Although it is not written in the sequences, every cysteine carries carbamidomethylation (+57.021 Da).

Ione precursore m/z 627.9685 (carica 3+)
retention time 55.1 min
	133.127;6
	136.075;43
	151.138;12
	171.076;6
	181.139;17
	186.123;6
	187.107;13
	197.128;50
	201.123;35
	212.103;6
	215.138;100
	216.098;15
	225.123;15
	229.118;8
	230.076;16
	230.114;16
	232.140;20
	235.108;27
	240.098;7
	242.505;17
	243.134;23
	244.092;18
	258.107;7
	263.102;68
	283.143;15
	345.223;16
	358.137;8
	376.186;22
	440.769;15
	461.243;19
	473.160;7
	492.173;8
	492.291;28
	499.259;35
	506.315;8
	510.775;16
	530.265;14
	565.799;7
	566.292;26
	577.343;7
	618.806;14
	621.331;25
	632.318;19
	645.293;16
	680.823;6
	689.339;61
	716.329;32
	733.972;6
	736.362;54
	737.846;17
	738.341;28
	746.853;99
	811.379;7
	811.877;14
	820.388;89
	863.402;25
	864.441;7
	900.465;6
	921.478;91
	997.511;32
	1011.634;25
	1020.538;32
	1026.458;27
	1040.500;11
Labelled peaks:
215.138	a2
746.853	y13^2
921.478	y8
820.388	y14^2
263.102	internal-FD
689.339	y12^2
736.362	y6
1020.538	y9
492.291	y4
738.341	y13-NH3^2
235.108	internal-FD-CO
566.292	y10-NH3^2
621.331	y5
243.134	b2
376.186	internal-LFD
232.140	y2
632.318	y11^2
461.243	y8^2
244.092	internal-DQ
737.846	y13-H2O^2
510.775	y9^2
230.076	internal-DN
345.223	y3
225.123	b2-H2O
216.098	internal-DQ-CO
811.877	y14-NH3^2
358.137	internal-NDQ
492.173	internal-FDND
565.799	y10-H2O^2
473.160	internal-DNDQ
811.379	y14-H2O^2
186.123	internal-GK
680.823	y12-NH3^2
Best candidate: ELFDNDQVGKDEFLGR [99%]
Molecular formula: C82H124N22O29; Theoretical neutral mass: 1880.8905 Da; From protein: Myoferlin (MYOF, Q9NZM1); Protein positions: 1214-1229; Organism: Homo sapiens; Neutral mass: 1880.884 Da; Order not shown by the fragments: E1-L2, D6-Q7, G9-K10, G15-R16

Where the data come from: Sample organism: Homo sapiens. Experimental condition: strain: HCA2-hTert; material: primary fibroblasts; genotype: wild type; treatment: heavy SILAC labeling (13C6 Arg, 13C6 Lys); time: 4 days of labeling; medium: SILAC MEM with 15% dialyzed FBS; setting: confluent quiescent culture; fraction: 3. The technique used to fragment the peptides was HCD.